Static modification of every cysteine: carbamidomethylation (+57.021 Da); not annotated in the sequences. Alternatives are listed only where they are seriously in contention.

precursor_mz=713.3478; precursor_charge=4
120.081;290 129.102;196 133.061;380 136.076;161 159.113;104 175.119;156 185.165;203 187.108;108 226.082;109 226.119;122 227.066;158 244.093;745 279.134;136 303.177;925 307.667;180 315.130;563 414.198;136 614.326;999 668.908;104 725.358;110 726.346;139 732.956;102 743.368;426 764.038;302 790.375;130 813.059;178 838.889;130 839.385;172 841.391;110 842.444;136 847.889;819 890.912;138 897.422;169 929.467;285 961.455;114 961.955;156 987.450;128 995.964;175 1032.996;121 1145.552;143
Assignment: DQAVFPQNGLVVSSVDVQSVEPVDQR with a potassium ion in place of a proton (+37.956 Da) (unlocalised)
Estimated confidence: 90%
Source protein: Major vault protein (MVP, Q14764) | Protein positions: 624-649 | Organism: Homo sapiens | Precursor neutral mass: 2849.362 Da
Ion assignments:
120.081;290 [imm. F] 129.102;196 [n/a] 133.061;380 [n/a] 136.076;161 [n/a] 159.113;104 [internal-VS-CO] 175.119;156 [y1] 185.165;203 [n/a] 187.108;108 [internal-VS] 226.082;109 [b2-H2O] 226.119;122 [internal-PQ] 227.066;158 [b2-NH3] 244.093;745 [b2] 279.134;136 [n/a] 303.177;925 [y2] 307.667;180 [y5(2+)] 315.130;563 [b3] 414.198;136 [b4] 614.326;999 [y5] 668.908;104 [n/a] 725.358;110 [y6-H2O] 726.346;139 [y6-NH3] 732.956;102 [n/a] 743.368;426 [y6] 764.038;302 [n/a] 790.375;130 [n/a] 813.059;178 [n/a] 838.889;130 [n/a] 839.385;172 [n/a] 841.391;110 [y15(2+)] 842.444;136 [y7] 847.889;819 [n/a] 890.912;138 [n/a] 897.422;169 [n/a] 929.467;285 [y8] 961.455;114 [n/a] 961.955;156 [n/a] 987.450;128 [n/a] 995.964;175 [n/a] 1032.996;121 [y19(2+)] 1145.552;143 [y21(2+)]

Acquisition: This one is from Homo sapiens. Single-cell label-free proteomics compared human oocytes at the germinal vesicle (immature) stage with metaphase II oocytes matured in vitro or in vivo, to describe protein changes during maturation and heterogeneity of in vitro matured oocytes. Several oocytes were often taken from the same donor. Sample conditions: material: oocyte (single cell); time: metaphase II; treatment: in vivo maturation. The digesting enzyme was trypsin. Acquisition details: instrument Q Exactive HF, fragmentation HCD.